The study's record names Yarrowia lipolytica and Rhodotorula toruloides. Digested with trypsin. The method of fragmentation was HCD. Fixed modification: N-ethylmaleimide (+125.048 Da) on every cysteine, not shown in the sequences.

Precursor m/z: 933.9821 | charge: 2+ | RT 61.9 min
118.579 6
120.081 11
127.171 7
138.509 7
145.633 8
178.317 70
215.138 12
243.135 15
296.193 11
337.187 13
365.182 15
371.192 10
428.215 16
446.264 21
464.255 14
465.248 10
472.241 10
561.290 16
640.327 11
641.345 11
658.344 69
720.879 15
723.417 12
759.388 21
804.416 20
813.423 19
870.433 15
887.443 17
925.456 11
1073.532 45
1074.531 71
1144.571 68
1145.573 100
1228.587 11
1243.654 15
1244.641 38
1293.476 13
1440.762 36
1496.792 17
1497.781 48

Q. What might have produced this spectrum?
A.
1. IEQGPVVAWQTPN[Deamidated]GIEK [near certain, 99%]

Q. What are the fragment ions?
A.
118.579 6 ?
120.081 11 ?
127.171 7 ?
138.509 7 ?
145.633 8 ?
178.317 70 ?
215.138 12 a2
243.135 15 b2
296.193 11 ?
337.187 13 ?
365.182 15 ?
371.192 10 b3
428.215 16 b4
446.264 21 y4
464.255 14 ?
465.248 10 ?
472.241 10 ?
561.290 16 y5
640.327 11 y6-H2O
641.345 11 ?
658.344 69 y6
720.879 15 ?
723.417 12 b7
759.388 21 y7
804.416 20 y15-NH3^2+
813.423 19 ?
870.433 15 y8-NH3
887.443 17 y8
925.456 11 ?
1073.532 45 y9
1074.531 71 ?
1144.571 68 y10
1145.573 100 ?
1228.587 11 ?
1243.654 15 y11
1244.641 38 ?
1293.476 13 ?
1440.762 36 ?
1496.792 17 y14
1497.781 48 ?

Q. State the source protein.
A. ATP-dependent DNA helicase PIF1 (PIF1, A0A0K3C6U0, Rhodotorula toruloides), residues 578 to 594; number of other genes with the same peptide: 2.

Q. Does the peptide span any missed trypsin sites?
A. None were missed.

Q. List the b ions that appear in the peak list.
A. b2, b3, b4 and b7.